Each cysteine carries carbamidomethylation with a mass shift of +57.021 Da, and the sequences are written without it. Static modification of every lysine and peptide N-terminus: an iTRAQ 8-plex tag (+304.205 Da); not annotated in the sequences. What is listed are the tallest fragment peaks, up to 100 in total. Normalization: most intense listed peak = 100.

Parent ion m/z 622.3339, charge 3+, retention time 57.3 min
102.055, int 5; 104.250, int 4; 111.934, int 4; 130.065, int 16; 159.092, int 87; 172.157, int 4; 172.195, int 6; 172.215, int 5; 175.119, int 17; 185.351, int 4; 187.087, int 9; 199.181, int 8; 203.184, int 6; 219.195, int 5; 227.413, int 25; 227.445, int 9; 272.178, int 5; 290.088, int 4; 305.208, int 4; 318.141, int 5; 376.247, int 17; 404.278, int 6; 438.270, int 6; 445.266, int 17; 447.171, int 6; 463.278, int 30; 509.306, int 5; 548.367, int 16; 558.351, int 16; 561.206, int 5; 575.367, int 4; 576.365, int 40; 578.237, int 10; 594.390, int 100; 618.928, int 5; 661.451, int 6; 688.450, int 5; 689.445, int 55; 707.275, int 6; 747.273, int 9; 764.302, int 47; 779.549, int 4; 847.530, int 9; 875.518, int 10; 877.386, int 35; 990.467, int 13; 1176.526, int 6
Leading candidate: ASILWLIGENCER
Confidence in the match: 99%
Modified residues: only the fixed ones
Molecular formula: C75[13C]7H133N22[15N]O24S
Monoisotopic mass: 1863.9820 Da
Precursor mass error: -1.1 ppm
Species: Capra hircus
Residues the ladder does not order: N10-E12
Identified fragments: 102.055 immonium E, 159.092 immonium W, 175.119 y1, 376.247 b1, 445.266 b2-H2O, 447.171 y3-NH3, 463.278 b2, 548.367 a3, 558.351 b3-H2O, 561.206 y4-NH3, 576.365 b3, 578.237 y4, 661.451 a4, 689.445 b4, 707.275 y5, 747.273 y6-NH3, 764.302 y6, 847.530 a5, 875.518 b5, 877.386 y7, 990.467 y8, 1176.526 y9

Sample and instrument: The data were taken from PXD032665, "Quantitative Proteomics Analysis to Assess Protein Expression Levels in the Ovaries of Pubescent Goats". The sample originates from Capra hircus. Sample details: strain: Anhui white goat; material: ovary; itraq mix: prepubertal and pubertal ovaries. The proteins underwent trypsin digestion. Recorded on Q Exactive HF.